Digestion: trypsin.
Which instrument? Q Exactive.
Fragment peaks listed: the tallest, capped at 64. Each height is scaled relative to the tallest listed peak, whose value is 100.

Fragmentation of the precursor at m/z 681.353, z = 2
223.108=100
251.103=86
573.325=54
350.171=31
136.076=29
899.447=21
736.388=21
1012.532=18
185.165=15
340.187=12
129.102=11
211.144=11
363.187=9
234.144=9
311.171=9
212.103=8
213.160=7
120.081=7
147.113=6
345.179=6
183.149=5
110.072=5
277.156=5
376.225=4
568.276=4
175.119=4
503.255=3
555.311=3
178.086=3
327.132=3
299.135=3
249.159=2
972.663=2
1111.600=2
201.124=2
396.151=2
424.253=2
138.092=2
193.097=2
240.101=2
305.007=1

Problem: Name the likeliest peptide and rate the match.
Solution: SYVLYYPIESK - confident, 99%

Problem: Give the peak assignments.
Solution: 129.10 (y1-H2O), 136.08 (imm. Y), 147.11 (y1), 183.15 (int. PI-CO), 185.17 (int. VL-CO), 211.14 (int. PI), 213.16 (int. VL), 223.11 (a2), 234.14 (y2), 249.16 (int. LY-CO), 251.10 (b2), 277.16 (int. LY), 327.13 (int. YY), 340.19 (int. PIE), 345.18 (y3-H2O), 350.17 (b3), 363.19 (y3), 376.23 (int. YVL), 555.31 (y5-H2O), 573.33 (y5), 736.39 (y6), 899.45 (y7), 1012.53 (y8), 1111.60 (y9)

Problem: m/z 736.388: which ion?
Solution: The signal at m/z 736.388 is annotated y6: the last 6 residues (YPIESK), charge 1+.

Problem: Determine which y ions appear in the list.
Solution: y1, y2, y3, y5, y6, y7, y8 and y9.